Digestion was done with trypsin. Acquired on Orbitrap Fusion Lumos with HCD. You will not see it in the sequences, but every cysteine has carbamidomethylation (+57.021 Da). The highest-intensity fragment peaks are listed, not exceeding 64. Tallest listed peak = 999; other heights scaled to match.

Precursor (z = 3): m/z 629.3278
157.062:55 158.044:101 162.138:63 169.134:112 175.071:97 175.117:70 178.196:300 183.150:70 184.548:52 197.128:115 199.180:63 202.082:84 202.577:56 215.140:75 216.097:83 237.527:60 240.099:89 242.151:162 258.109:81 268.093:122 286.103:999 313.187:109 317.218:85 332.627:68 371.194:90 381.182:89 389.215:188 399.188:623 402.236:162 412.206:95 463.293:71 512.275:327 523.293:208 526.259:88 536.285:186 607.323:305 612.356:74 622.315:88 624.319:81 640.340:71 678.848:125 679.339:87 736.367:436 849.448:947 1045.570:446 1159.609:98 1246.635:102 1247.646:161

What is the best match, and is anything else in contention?
[+27.9949]-EQLLQSNPVLEAFGNAK
How sure: very likely, 90%
Runners-up: none

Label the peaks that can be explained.
158.044 -> b1 | 169.134 -> internal-PV-CO | 197.128 -> internal-PV | 202.082 -> internal-SN | 216.097 -> internal-QS | 242.151 -> internal-QL | 258.109 -> a2 | 268.093 -> b2-H2O | 286.103 -> b2 | 371.194 -> a3 | 381.182 -> b3-H2O | 389.215 -> y4 | 399.188 -> b3 | 512.275 -> b4 | 523.293 -> y10++ | 536.285 -> y5 | 607.323 -> y6 | 622.315 -> b5-H2O | 640.340 -> b5 | 678.848 -> y13-H2O++ | 679.339 -> y13-NH3++ | 736.367 -> y7 | 849.448 -> y8 | 1045.570 -> y10 | 1159.609 -> y11 | 1246.635 -> y12